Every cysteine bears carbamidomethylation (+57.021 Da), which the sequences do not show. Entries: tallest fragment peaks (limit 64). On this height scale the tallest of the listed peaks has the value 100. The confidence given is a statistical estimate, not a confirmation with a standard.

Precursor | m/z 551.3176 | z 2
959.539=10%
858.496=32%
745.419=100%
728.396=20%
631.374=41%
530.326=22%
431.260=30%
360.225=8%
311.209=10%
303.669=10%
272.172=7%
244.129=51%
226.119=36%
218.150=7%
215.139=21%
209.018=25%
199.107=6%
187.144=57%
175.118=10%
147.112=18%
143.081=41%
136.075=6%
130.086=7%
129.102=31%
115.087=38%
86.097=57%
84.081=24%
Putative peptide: AATLNTVAAAAK - 99%
Chemical formula: C47H84N14O16; Calculated monoisotopic mass: 1100.6190 Da; Error: +1.5 ppm; Explained intensity: 90%; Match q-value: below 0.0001; Measured neutral mass: 1100.621 Da; Residues the ladder does not order: none
Ions assigned:
147.112: y1
218.150: y2
360.225: y4
431.260: y5
530.326: y6
631.374: y7
745.419: y8
858.496: y9
959.539: y10
143.081: b2
244.129: b3
129.102: y1-H2O
130.086: y1-NH3
728.396: y8-NH3
226.119: b3-H2O
115.087: a2
187.144: internal TL-CO
215.139: internal TL
84.081: imm(K-NH3)
86.097: imm(L/I)

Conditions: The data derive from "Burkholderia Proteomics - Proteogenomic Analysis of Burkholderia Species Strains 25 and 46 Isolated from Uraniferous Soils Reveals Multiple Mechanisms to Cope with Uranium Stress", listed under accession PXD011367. The sample comes from Burkholderia sp. H5.7(2011). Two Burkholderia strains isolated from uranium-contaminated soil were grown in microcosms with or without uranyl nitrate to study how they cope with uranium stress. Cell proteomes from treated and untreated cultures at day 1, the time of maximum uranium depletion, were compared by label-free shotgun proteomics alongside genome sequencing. Recorded for this sample: strain: SRS-46; genome: SAMN08567954; material: cells; treatment: untreated (no uranium); dose: 0 µM uranium; time: 1 day; medium: 4 M medium with 0.04% yeast extract. Proteins were subjected to digestion with trypsin. Instrument: Q Exactive.